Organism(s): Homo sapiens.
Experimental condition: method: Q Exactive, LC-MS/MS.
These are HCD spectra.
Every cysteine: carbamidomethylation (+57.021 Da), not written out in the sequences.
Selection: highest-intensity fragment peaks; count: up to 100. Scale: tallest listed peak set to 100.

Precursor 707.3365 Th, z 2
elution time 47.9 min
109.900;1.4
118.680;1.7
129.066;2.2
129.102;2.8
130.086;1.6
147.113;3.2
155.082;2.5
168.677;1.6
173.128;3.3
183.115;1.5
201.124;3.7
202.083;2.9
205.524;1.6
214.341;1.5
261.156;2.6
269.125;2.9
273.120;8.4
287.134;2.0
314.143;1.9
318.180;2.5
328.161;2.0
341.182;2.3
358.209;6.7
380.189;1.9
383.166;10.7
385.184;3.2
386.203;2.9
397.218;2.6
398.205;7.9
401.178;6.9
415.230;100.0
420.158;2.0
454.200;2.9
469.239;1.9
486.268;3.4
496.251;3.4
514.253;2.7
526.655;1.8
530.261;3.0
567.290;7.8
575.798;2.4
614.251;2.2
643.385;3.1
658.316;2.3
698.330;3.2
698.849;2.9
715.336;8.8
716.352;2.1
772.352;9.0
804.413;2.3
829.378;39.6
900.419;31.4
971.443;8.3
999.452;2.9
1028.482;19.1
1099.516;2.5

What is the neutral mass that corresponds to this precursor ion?
1412.658 Da, which is the difference m/z − 1.00728 multiplied by 2.

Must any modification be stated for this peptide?
No modification to report.

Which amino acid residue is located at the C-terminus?
Lysine (K)

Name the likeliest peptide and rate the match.
LSGGAGAAGGGGADPGNK, very strong

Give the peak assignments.
- y4, 415.23
- y10, 829.38
- y11, 900.42
- y13, 1028.48
- y9, 772.35
- y8, 715.34
- internal SGGA, 273.12
- y4-NH3, 398.21
- b8-H2O, 567.29
- a5, 358.21
- b2, 201.12
- b7-H2O, 496.25
- a2, 173.13
- y1, 147.11
- parent-H2O²⁺, 698.33
- y5, 530.26
- b14, 999.45
- internal PGN, 269.13
- b5, 386.20
- internal SGG, 202.08
- y1-H2O, 129.10
- y4-H2O, 397.22
- y2, 261.16
- internal PG, 155.08
- y14, 1099.52
- y3, 318.18
- y7, 658.32
- internal GA, 129.07
- y1-NH3, 130.09
- b2-H2O, 183.12

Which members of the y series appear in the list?
y1, y2, y3, y4, y5, y7, y8, y9, y10, y11, y13 and y14.